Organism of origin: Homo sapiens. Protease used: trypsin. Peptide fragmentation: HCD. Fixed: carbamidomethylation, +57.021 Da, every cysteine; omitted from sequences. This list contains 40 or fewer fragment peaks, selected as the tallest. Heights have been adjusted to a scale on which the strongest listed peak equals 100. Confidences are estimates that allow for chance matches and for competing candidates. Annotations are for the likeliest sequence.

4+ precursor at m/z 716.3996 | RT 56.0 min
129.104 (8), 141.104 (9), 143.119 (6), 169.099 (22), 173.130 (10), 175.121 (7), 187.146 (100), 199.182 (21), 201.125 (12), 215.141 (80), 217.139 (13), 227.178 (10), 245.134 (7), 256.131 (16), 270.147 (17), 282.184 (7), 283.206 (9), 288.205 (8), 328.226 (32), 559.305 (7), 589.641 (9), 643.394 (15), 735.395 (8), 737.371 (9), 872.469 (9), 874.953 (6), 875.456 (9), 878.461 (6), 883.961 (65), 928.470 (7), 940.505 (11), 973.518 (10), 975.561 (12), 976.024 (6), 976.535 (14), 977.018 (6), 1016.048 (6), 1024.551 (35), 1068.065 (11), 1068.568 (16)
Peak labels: 187.15: a2, 215.14: b2, 883.96: y14 2+, 1024.55: y17 2+, 328.23: b3, 169.10: internal-PA, 199.18: internal-LL-CO, 1068.57: y18 2+ isotope, 256.13: internal-SPA, 975.56: y7, 201.13: internal-IS, 1068.07: y18 2+, 940.51: y15 2+, 227.18: internal-LL, 173.13: internal-IS-CO, 589.64: y14 3+, 875.46: y14-NH3 2+, 141.10: internal-PA-CO, 129.10: y1-H2O, 735.40: y11 2+, 282.18: internal-PAL, 559.31: y4, 976.02: y16 2+, 874.95: y14-H2O 2+
Best candidate: TLLISSLSPALPAEHLEDRLFHQFK
Estimated probability: 0.90
PTMs: none
Calculated monoisotopic mass: 2861.5440 Da
Mass error: +8.8 ppm
Matched intensity: 78%
Protein: Putative RNA-binding protein 15B (RBM15B, Q8NDT2)
Protein's organism: Homo sapiens
Precursor neutral mass: 2861.569 Da